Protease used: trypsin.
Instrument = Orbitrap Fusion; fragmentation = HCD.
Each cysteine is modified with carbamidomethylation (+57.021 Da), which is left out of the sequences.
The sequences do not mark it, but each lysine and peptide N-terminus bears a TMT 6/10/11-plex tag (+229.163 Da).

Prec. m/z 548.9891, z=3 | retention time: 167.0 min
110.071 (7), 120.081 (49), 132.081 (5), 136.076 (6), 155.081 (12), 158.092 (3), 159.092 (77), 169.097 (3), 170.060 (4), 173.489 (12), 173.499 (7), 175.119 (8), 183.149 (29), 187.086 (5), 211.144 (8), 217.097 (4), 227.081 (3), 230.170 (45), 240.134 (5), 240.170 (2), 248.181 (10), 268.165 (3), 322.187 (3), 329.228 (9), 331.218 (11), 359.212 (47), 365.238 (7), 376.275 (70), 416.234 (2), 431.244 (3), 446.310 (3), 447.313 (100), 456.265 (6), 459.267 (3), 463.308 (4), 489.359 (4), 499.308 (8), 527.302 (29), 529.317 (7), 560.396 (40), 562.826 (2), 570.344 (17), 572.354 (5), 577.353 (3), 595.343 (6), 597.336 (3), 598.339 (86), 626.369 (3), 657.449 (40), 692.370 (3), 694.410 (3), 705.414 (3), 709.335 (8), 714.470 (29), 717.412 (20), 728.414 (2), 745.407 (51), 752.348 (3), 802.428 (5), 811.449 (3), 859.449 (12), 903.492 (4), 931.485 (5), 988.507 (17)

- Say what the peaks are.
  imm F = 120.081 | int GP = 155.081 | imm W = 159.092 | int PA = 169.097 | int PL-CO = 183.149 | int PL = 211.144 | intact tag = 230.170 | int PAA = 240.134 | int GPL = 268.165 | y4 2+ = 329.228 | a1 = 331.218 | b1 = 359.212 | y1 = 376.275 | y2 = 447.313 | b2 = 456.265 | a3 = 499.308 | b3 = 527.302 | y3 = 560.396 | a4 = 570.344 | b4 = 598.339 | y4 = 657.449 | y5 = 714.470 | a5 = 717.412 | b5 = 745.407 | a6 = 903.492 | b6 = 931.485 | b7 = 988.507

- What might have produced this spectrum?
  {"EPAAFWGPLAK": "99%"}